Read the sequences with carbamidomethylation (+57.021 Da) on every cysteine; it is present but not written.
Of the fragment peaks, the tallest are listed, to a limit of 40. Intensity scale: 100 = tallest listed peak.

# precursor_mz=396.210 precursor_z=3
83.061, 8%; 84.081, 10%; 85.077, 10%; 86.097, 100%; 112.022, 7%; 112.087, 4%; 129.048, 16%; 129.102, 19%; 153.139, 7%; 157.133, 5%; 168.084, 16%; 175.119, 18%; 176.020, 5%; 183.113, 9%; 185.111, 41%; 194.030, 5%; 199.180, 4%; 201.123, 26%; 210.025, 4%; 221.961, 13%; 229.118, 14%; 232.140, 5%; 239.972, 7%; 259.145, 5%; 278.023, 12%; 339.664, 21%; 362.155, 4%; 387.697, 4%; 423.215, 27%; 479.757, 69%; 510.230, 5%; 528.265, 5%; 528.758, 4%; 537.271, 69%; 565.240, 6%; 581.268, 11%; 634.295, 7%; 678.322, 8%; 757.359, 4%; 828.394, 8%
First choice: LDIAQERGER
Confidence in the match: 0.99
Modified residues: none
Molecular formula: C48H83N17O18
Explained intensity: 57%
Neutral mass: 1185.608 Da
Assigned peaks: immonium L/I 86.10 | y8++ 479.76 | y9++ 537.27 | y7++ 423.22 | a2 201.12 | y1 175.12 | b2 229.12 | y7-NH3 828.39 | y4++ 259.15 | y9-H2O++ 528.27 | y6-NH3 757.36 | immonium R-NH3 112.09 | y6++ 387.70 | y9-NH3++ 528.76

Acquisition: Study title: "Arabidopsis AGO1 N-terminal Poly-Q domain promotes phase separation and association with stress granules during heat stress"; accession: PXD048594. The biological source of the sample is Arabidopsis thaliana. Sample conditions: material: seedlings, GFP immunoprecipitate. The protein sample was treated with trypsin for digestion. Instrument | Q Exactive Plus.